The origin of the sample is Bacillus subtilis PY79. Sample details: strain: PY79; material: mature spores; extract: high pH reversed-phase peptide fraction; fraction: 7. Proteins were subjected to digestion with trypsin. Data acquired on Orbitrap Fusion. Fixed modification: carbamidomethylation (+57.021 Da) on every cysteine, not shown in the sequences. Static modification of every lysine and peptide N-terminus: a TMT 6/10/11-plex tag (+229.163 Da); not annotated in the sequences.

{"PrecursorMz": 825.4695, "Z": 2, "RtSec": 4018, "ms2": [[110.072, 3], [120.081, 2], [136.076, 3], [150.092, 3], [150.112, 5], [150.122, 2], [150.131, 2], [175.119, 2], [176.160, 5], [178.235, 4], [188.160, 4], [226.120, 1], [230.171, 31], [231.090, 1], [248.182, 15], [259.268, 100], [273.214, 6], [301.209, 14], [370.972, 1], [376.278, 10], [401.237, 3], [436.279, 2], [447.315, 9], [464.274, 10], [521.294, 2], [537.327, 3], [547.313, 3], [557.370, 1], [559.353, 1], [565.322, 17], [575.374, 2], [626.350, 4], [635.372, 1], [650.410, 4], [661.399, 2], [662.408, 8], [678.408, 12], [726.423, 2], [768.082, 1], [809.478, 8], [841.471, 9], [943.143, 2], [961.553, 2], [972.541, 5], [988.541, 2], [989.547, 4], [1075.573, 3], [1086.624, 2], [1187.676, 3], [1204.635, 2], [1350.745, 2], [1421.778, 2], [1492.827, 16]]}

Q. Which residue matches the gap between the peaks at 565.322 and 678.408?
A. Between the peaks lies a gap of 113.086, matching leucine or isoleucine (L/I), for which the residue mass is 113.084.

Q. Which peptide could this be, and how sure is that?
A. AYTLYFSQAK - almost certain, 99%

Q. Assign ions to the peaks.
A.
- 376.278: y1
- 447.315: y2
- 575.374: y3
- 662.408: y4
- 809.478: y5
- 972.541: y6
- 301.209: b1
- 464.274: b2
- 565.322: b3
- 678.408: b4
- 841.471: b5
- 988.541: b6
- 1075.573: b7
- 547.313: b3-18
- 273.214: a1
- 436.279: a2
- 537.327: a3
- 650.410: a4
- 120.081: Imm-F
- 136.076: Imm-Y
- 230.171: intact tag

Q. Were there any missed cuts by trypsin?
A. No.

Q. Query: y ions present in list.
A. y1, y2, y3, y4, y5 and y6.